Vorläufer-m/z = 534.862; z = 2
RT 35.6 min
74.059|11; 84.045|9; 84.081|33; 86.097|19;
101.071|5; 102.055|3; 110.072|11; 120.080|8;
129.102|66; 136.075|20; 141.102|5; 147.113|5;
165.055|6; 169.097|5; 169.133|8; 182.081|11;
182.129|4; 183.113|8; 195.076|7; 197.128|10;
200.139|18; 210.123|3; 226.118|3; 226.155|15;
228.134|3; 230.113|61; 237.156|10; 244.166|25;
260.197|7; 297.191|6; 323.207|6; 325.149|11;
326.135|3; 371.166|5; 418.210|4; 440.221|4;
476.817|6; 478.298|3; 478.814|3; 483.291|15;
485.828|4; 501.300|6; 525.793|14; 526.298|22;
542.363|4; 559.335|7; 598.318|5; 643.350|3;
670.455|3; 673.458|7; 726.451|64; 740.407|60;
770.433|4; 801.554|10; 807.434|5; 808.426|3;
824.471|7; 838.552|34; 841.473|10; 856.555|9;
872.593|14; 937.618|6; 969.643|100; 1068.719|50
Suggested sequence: VPAKAKLTKL, 99%
Modified residues: none
Calculated monoisotopic mass: 1067.7067 Da
Share of listed intensity explained: 31%
Backbone bonds with an ion: 6 of 9
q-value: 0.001
Protein match: AF4/FMR2 family member 1 (AFF1, P51825)
Location: 329-338
Observed mass: 1067.709 Da
Residues whose order the peaks leave open: A5-T8
Annotated peaks: 969.64 = y9, 1068.72 = precursor, 84.08 = K-NH3 immonium, 86.10 = L/I immonium, 872.59 = y8, 74.06 = T immonium, 801.55 = y7, 197.13 = b2, 169.13 = a2, 673.46 = y6, 260.20 = y2, 937.62 = b9, 476.82 = y9-NH3++, 297.19 = int PAK

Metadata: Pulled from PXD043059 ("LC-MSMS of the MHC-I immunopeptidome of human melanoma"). The sample originates from Homo sapiens. Conditions of this sample: extract: MHC class I immunoprecipitated peptides. Undigested sample; no protease applied. Tandem mass spectra were obtained on orbitrap.